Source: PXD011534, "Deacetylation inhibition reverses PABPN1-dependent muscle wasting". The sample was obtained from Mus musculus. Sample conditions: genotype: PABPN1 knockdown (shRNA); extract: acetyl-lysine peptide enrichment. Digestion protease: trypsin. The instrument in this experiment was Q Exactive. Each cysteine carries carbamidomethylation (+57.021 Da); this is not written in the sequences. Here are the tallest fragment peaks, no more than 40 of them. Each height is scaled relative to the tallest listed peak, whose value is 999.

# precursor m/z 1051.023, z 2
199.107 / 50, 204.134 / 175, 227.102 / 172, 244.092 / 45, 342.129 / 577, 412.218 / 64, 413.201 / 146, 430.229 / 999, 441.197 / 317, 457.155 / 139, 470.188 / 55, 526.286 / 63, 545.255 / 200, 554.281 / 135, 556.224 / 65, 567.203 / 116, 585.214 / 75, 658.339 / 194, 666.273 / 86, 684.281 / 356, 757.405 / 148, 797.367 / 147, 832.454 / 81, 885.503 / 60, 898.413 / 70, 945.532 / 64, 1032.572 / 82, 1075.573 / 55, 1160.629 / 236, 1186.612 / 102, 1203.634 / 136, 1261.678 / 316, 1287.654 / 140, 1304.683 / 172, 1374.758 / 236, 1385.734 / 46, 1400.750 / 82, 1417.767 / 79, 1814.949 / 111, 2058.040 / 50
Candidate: GADPEDVITGAFK(carb)VLDPEGK [more likely than not, 65%]; or something unlisted [less likely, 35%]
Precursor neutral mass: 2100.031 Da
Fragment matches:
199.107 / 50 = internal PE-CO, 204.134 / 175 = y2, 227.102 / 172 = internal PE, 244.092 / 45 = b3, 342.129 / 577 = internal DPE, 412.218 / 64 = y4-H2O, 413.201 / 146 = y4-NH3, 430.229 / 999 = y4, 441.197 / 317 = internal PEDV, 457.155 / 139 = internal DPED, 470.188 / 55 = b5, 526.286 / 63 = ?, 545.255 / 200 = y5, 554.281 / 135 = internal PEDVI, 556.224 / 65 = ?, 567.203 / 116 = b6-H2O, 585.214 / 75 = b6, 658.339 / 194 = y6, 666.273 / 86 = b7-H2O, 684.281 / 356 = b7, 757.405 / 148 = y7, 797.367 / 147 = b8, 832.454 / 81 = ?, 885.503 / 60 = ?, 898.413 / 70 = b9, 945.532 / 64 = ?, 1032.572 / 82 = ?, 1075.573 / 55 = y9, 1160.629 / 236 = ?, 1186.612 / 102 = y11-NH3, 1203.634 / 136 = y11, 1261.678 / 316 = ?, 1287.654 / 140 = y12-NH3, 1304.683 / 172 = y12, 1374.758 / 236 = ?, 1385.734 / 46 = ?, 1400.750 / 82 = y13-NH3, 1417.767 / 79 = y13, 1814.949 / 111 = ?, 2058.040 / 50 = ?